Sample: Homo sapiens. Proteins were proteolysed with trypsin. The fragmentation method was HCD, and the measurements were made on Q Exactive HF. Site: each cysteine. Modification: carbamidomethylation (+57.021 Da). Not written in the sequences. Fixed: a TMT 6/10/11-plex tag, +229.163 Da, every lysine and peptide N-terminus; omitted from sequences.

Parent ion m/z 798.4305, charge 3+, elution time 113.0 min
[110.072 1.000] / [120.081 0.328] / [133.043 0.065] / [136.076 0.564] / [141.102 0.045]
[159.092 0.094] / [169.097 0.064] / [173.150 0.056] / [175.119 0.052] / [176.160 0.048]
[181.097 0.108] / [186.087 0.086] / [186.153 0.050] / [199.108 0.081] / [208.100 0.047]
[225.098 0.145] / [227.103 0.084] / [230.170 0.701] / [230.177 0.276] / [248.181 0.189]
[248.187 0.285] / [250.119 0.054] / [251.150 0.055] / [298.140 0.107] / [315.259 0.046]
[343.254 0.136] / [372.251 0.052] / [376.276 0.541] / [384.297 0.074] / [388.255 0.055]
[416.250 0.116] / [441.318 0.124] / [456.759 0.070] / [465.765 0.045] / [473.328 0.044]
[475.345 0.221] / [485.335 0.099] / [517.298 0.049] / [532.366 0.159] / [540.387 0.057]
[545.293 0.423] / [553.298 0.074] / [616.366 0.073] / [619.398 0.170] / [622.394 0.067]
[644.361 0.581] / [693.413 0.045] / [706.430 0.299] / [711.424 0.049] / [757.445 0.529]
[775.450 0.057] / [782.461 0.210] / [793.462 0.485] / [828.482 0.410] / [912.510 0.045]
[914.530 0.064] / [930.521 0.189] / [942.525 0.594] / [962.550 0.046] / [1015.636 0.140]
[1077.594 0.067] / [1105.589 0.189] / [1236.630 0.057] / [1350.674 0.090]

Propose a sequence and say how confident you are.
WEVIANYMNIHSSSGVK
Assignment confidence: 0.99
Not ruled out: none

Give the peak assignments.
376.28 [y(1) +K], 475.35 [y(2) +V], 532.37 [y(3) +G], 619.40 [y(4) +S], 706.43 [y(5) +S], 793.46 [y(6) +S], 930.52 [y(7) +H], 465.77 [y(7) 2+], 416.25 [b(1) +W], 545.29 [b(2) +E], 644.36 [b(3) +V], 757.45 [b(4) +I], 828.48 [b(5) +A], 942.53 [b(6) +N], 1105.59 [b(7) +Y], 1236.63 [b(8) +M], 1350.67 [b(9) +N], 775.45 [y(6)-H2O], 912.51 [y(7)-H2O], 456.76 [y(7)-H2O 2+], 388.26 [a(1)], 517.30 [a(2)], 616.37 [a(3)], 914.53 [a(6)], 1077.59 [a(7)], 186.09 [int(AN)], 225.10 [int(HS)], 251.15 [int(IH)], 110.07 [immonium H], 136.08 [immonium Y], 159.09 [immonium W], 230.17 [whole tag]